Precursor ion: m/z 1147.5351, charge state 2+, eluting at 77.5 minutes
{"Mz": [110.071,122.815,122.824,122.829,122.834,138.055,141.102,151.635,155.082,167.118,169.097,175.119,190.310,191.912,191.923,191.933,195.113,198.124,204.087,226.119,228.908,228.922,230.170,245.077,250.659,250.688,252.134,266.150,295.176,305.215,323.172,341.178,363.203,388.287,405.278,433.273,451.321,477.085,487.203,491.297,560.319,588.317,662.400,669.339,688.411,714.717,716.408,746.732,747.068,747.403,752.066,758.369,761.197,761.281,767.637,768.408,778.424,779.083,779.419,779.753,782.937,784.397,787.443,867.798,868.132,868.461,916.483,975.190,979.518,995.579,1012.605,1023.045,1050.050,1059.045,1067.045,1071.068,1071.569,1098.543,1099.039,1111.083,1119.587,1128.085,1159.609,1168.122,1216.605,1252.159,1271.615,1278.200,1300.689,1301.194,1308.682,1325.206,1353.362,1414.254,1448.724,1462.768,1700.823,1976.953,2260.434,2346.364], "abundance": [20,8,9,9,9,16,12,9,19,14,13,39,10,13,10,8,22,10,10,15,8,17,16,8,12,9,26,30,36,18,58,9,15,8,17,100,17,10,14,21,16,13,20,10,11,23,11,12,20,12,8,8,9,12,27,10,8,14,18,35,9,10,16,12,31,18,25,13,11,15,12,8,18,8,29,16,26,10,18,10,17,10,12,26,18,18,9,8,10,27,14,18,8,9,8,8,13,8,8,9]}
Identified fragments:
intact tag 305.22
a_1 405.28
b_1 433.27
y_1 451.32
a_3 688.41
b_3 716.41
y_4-H3PO4 778.42
b_4 787.44
b_5 916.48
p-H3PO4(2+) 1098.54
p-H3PO4(2+) iso1 1099.04
b_8 1271.62
Proposed peptides:
1. [TMTpro]-QPWAEPEEM[Oxidation]S[Phospho]EEK[TMTpro] 0.90
Theoretical neutral mass: 2293.0471 Da | Source protein: Vesicular glutamate transporter 1 (Slc17a7, Q3TXX4) | Position in protein: 495-507 | Species: Mus musculus | Measured neutral mass: 2293.056 Da | Order taken from the database: P2-W3, P6-E8, M9-E12

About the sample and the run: The sample analysed here came from Mus musculus. Digestion protease: trypsin. Recorded with HCD fragmentation (instrument: Orbitrap Fusion).